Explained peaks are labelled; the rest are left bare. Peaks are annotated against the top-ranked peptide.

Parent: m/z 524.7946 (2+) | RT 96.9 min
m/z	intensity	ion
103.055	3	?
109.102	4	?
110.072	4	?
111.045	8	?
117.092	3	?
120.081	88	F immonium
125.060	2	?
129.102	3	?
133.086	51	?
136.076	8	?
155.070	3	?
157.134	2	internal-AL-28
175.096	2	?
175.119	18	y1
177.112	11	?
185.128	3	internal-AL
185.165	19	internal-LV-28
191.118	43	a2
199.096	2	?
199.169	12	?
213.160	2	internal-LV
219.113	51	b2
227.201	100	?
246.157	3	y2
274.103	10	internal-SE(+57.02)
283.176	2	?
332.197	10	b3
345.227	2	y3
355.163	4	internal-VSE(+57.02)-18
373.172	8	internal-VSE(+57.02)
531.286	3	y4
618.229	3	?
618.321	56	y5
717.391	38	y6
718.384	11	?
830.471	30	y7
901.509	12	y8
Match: FALVSE(+57.02)VAR - 90%
Formula: C47H77N13O14
Explained intensity: 63%
Bond coverage: 8 of 8
Source protein: Alpha-1-B glycoprotein (A1BG, A0A8I3MIF9)
Position in protein: 432-440
Species: Canis lupus
Observed mass: 1047.575 Da
Residues the ladder does not order: none

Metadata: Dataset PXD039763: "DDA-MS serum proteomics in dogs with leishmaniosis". Sample species: Canis lupus familiaris. Experimental condition: material: serum; extract: SCX elution 100 mM NH4HCO3. The proteins were cleaved with trypsin. For these measurements the instrument was Q Exactive.